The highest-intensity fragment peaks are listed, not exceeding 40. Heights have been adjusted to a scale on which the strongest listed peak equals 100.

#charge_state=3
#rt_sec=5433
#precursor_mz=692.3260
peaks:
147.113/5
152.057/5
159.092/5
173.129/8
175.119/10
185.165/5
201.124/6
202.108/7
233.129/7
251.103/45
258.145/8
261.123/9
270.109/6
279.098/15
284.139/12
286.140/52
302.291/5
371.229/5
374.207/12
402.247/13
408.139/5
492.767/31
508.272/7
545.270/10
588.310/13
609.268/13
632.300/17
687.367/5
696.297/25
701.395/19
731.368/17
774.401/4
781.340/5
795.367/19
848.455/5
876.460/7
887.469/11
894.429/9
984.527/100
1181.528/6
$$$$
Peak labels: [(175.12, "y1 +R"), (609.27, "y5"), (696.30, "y6 +S"), (795.37, "y7 +V"), (279.10, "b2 +DY"), (408.14, "b3 +E"), (781.34, "b6 +PYL"), (894.43, "b7 +I"), (1181.53, "b10 +AES"), (545.27, "y5-CH4SO"), (632.30, "y6-CH4SO"), (731.37, "y7-CH4SO"), (251.10, "a2"), (374.21, "int(PYL)"), (687.37, "int(PYLIAE)")]
Matches:
1) DYEPYLIAESVVSGETM[Oxidation]R (confident, 99%)
Theoretical neutral mass: 2073.9565 Da
Precursor error: -0.2 ppm
Backbone bonds with an ion: 9 of 17
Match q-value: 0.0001
Protein match: SOUL heme-binding protein (Esi_0003_0023, D7FVU1)
Location: 62-79
Organism: Ectocarpus siliculosus
Neutral mass: 2073.956 Da
Order taken from the database: D1-Y2, P4-L6, A8-S10, G14-M17

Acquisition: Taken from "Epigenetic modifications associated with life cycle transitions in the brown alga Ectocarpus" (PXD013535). The specimen is from Ectocarpus siliculosus. The sample: strain: Ec32; material: histones from isolated nuclei; extract: acid-extracted histones, SDS-PAGE gel band, protease digest. The peptides come from proteins digested with trypsin. Data were collected with HCD fragmentation on Q Exactive HF-X.